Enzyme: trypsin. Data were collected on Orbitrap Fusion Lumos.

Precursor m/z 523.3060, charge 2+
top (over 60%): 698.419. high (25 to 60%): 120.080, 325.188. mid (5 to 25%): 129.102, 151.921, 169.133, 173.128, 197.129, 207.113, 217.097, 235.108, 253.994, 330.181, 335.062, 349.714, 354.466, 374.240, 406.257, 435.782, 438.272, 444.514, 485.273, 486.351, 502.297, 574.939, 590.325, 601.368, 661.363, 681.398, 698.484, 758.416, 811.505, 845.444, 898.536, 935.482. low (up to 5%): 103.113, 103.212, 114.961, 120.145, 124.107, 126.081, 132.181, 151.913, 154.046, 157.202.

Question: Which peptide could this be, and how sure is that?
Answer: FSLPVQLNK
Chance of being right: 99%
Runners-up: none found

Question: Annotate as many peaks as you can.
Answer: 120.080 = Imm-F, 129.102 = y1-H2O, 169.133 = internal-PV-CO, 197.129 = internal-PV, 207.113 = a2, 217.097 = b2-H2O, 235.108 = b2, 325.188 = internal-PVQ, 330.181 = b3-H2O, 349.714 = y6++, 374.240 = y3, 406.257 = y7++, 438.272 = internal-LPVQ, 485.273 = y4-NH3, 502.297 = y4, 601.368 = y5, 681.398 = y6-NH3, 698.419 = y6, 811.505 = y7, 898.536 = y8

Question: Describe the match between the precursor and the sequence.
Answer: The m/z calculates to 523.3057, so the error is +0.6 ppm.